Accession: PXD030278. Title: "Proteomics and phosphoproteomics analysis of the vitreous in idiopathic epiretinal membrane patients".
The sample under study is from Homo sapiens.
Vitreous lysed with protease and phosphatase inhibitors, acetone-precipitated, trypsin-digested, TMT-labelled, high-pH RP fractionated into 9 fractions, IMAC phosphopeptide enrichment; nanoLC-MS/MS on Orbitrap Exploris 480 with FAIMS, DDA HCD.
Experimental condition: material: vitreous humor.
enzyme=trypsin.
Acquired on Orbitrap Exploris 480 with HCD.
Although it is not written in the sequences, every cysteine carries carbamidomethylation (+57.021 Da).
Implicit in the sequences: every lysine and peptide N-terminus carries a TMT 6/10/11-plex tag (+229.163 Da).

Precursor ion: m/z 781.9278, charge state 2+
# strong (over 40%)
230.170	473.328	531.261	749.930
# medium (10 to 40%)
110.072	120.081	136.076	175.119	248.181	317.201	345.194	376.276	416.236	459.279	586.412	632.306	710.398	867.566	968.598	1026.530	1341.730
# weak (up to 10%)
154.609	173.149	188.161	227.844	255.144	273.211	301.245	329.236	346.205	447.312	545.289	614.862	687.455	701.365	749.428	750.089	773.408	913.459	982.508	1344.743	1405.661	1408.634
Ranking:
1) DADTPM(ox)TLPK, secure
Modified residues: oxidation on M6
Monoisotopic mass: 1561.8427 Da
Mass error: -1.1 ppm
Explained intensity: 64%
Bond coverage: 8 of 9
From protein: Isoform 2 of Amyloid beta precursor like protein 1 (APLP1, P51693-2)
Neutral mass: 1561.841 Da
Labelled peaks:
- whole tag, 230.170
- a(1), 317.201
- b(1), 345.194
- y(1), 376.276
- b(2), 416.236
- y(2), 473.328
- b(3), 531.261
- y(3), 586.412
- b(4), 632.306
- y(4), 687.455
- prec-CH4SO²⁺, 749.930
- prec-NH3²⁺, 773.408
- y(7)-CH4SO, 968.598
- b(8)-CH4SO, 1026.530